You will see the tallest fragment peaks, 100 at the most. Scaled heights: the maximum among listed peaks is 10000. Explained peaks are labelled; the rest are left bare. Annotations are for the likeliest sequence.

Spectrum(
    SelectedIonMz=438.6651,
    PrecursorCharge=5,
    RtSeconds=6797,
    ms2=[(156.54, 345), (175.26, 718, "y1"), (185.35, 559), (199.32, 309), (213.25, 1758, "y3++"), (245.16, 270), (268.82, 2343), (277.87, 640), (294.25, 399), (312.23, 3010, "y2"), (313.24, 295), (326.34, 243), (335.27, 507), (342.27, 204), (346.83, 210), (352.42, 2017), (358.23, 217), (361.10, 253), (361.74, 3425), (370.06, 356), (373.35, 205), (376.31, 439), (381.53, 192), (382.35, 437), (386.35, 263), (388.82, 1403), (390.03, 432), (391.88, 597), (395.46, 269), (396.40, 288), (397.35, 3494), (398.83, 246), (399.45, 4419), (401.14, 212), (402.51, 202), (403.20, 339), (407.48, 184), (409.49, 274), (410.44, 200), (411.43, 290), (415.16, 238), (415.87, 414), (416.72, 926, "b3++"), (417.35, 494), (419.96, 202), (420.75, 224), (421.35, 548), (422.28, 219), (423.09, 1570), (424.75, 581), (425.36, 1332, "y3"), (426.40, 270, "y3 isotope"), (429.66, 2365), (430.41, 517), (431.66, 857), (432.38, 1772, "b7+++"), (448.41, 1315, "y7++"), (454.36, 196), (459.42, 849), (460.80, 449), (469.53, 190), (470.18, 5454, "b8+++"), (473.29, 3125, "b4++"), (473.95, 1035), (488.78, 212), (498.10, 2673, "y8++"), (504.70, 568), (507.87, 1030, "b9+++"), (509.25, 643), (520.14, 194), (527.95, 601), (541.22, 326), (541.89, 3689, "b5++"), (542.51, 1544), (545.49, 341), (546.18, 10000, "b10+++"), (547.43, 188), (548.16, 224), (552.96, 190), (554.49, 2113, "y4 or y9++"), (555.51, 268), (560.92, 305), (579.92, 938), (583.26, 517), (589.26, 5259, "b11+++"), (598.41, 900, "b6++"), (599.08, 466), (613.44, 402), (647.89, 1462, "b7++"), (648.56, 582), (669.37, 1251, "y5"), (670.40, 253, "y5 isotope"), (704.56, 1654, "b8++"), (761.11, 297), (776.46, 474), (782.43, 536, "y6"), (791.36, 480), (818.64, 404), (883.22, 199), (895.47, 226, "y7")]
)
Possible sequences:
* [+229.1629]-K[+229.1629]MNLHLVLIDELHR 99%
Monoisotopic mass: 2188.2920 Da
Mass error: -1.3 ppm
Share of listed intensity explained: 51%
Cleavages seen: 11 of 13
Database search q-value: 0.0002
Protein: Exocyst complex component 4 (EXOC4, Q96A65)
Organism: Homo sapiens
Neutral mass: 2188.289 Da
Stretches of unproven order: K1-N3

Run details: Source organism: Homo sapiens. Protein digestion was performed with trypsin. Note that the data were acquired on Orbitrap Fusion Lumos with CID fragmentation. Expect fragment mass errors of up to 0.5 m/z.